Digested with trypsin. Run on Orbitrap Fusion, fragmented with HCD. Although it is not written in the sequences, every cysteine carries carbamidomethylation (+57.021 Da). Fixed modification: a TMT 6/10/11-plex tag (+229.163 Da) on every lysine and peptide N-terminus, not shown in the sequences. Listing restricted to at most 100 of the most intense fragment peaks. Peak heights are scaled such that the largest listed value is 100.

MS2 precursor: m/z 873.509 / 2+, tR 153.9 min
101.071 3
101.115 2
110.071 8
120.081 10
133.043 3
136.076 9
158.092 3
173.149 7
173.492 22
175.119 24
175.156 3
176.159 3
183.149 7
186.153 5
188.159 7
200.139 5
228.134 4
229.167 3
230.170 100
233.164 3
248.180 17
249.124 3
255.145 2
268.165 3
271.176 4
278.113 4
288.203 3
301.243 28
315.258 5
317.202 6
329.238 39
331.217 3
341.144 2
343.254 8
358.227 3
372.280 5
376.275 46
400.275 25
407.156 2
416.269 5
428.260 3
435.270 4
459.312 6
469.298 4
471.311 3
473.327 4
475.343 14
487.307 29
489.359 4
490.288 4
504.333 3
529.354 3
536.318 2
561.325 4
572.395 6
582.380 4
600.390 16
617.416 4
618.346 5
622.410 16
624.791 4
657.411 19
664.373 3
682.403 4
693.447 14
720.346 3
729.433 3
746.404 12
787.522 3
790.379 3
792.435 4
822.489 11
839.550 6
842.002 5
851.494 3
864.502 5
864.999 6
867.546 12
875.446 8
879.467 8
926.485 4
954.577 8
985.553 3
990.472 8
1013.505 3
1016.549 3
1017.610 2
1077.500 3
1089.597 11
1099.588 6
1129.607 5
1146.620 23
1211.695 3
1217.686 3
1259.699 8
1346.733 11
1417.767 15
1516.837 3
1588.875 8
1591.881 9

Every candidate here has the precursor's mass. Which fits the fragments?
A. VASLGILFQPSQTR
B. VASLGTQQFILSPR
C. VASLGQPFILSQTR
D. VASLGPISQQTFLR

D
Match counts for b and y ions: 11 for A, 11 for B, 12 for C and 19 for D.

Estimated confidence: 99%
Peaks accounted for: 175.119 (y1+); 288.203 (y2+); 435.270 (y3+); 536.318 (y4+); 664.373 (y5+); 792.435 (y6+); 879.467 (y7+); 1089.597 (y9+); 1146.620 (y10+); 1259.699 (y11+); 1346.733 (y12+); 1417.767 (y13+); 329.238 (b1+); 400.275 (b2+); 487.307 (b3+); 600.390 (b4+); 657.411 (b5+); 867.546 (b7+); 954.577 (b8+); 158.092 (y1-NH3+); 271.176 (y2-NH3+); 1129.607 (y10-NH3+); 469.298 (b3-H2O+); 582.380 (b4-H2O+); 301.243 (a1+); 372.280 (a2+); 459.312 (a3+); 572.395 (a4+); 839.550 (a7+); 864.502 (precursor-H2O++); 864.999 (precursor-NH3++); 268.165 (int LGP); 101.071 (imm. Q); 120.081 (imm. F); 230.170 (whole tag)